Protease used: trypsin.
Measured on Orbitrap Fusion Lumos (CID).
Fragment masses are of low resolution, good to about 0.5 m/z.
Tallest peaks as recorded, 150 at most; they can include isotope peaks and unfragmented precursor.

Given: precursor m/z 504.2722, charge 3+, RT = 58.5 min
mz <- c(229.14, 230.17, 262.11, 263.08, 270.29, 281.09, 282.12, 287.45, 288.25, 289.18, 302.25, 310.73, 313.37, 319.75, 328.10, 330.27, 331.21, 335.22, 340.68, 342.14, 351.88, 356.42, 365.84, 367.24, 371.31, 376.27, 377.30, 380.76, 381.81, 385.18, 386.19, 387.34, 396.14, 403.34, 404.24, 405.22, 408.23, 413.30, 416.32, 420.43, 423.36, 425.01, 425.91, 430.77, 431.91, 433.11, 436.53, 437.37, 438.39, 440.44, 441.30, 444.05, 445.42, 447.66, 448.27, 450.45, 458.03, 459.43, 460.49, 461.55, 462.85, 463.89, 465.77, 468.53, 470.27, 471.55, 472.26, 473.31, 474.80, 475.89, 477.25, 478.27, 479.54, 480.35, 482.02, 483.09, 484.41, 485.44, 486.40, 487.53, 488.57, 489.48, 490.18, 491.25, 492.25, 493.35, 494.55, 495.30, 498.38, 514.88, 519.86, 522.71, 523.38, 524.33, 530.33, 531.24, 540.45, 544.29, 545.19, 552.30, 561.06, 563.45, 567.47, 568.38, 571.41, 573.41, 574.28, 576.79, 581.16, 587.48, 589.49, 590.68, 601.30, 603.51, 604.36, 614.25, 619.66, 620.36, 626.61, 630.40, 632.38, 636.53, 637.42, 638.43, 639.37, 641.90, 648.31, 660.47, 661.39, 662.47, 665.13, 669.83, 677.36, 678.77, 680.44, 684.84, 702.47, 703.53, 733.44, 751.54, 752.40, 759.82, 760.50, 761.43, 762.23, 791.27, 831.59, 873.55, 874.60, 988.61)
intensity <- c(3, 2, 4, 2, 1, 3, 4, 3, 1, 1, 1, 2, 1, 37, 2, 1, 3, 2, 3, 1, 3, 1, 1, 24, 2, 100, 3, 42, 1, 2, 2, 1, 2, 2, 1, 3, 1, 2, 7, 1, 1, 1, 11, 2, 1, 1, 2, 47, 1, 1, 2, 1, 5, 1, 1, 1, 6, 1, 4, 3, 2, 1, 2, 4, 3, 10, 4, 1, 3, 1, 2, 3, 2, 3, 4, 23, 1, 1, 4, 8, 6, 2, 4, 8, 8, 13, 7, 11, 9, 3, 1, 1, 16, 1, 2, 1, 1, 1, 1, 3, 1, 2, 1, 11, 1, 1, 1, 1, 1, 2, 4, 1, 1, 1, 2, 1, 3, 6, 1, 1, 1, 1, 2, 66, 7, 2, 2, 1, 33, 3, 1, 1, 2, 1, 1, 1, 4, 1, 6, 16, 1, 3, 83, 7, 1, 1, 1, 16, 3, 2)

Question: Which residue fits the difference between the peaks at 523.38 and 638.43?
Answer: Peak-to-peak difference 115.05; matches aspartate (D), residue mass 115.03.

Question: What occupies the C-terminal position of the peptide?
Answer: Lysine, i.e. K.

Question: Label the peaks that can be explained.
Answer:
376.27	y1 +K(+229.16)
523.38	y2 +M(+15.99)
638.43	y3 +D
319.75	y3++
751.54	y4 +I
425.91	y5++ +V
416.32	b2 +(+229.16)-DA
530.33	b4 +GG
661.39	b5 +M
331.21	b5++
760.50	b6 +V
380.76	b6++
873.55	b7 +I
437.37	b7++
988.61	b8 +D
568.38	b9++ +M(+15.99)
620.36	y3-H2O
733.44	y4-H2O
445.42	a3
498.38	parent-H2O+++
377.30	y1 13C
524.33	y2 13C
639.37	y3 13C
662.47	b5 13C
752.40	y4 13C
761.43	b6 13C
874.60	b7 13C

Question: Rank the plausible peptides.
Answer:
- (+229.16)-DAGGMVIDM(+15.99)K(+229.16) (prob. 99%)

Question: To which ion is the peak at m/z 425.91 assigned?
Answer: It is y5++ at m/z 425.91: the last 5 residues (VIDMK), charge 2+.

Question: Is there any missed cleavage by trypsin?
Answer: Zero.

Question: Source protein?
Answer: Nuclear pore complex protein Nup214 (NUP214, P35658), residues 147 to 156.